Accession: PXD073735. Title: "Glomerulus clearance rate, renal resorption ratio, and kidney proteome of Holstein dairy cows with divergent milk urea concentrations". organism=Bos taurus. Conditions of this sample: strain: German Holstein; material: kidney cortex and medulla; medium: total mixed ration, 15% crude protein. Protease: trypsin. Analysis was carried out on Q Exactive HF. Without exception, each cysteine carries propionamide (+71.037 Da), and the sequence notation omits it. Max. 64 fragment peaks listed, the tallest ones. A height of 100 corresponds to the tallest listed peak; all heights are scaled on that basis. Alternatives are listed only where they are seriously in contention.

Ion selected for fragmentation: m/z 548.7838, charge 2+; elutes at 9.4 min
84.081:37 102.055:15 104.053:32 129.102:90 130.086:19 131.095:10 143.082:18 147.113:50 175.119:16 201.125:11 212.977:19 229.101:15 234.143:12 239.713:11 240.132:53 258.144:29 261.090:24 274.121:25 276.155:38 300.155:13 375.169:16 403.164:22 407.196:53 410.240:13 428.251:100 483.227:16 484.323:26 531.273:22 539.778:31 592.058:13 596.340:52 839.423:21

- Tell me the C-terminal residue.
  K = lysine.

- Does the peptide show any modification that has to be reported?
  No modifications to list.

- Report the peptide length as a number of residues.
  10 amino acid residues.

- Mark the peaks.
  84.08 [immonium K-17] | 102.06 [a_1] | 129.10 [y_1-18] | 130.09 [y_1-17] | 147.11 [y_1] | 234.14 [y_2] | 240.13 [b_2-18] | 258.14 [b_2] | 410.24 [y_4-18] | 428.25 [y_4] | 539.78 [precursor-18(2+)] | 596.34 [y_6] | 839.42 [y_8]

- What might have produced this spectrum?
  EKNEPAPPSK (high)

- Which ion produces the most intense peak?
  The ion y_4 accounts for m/z 428.251: the last 4 residues (PPSK), charge 1+.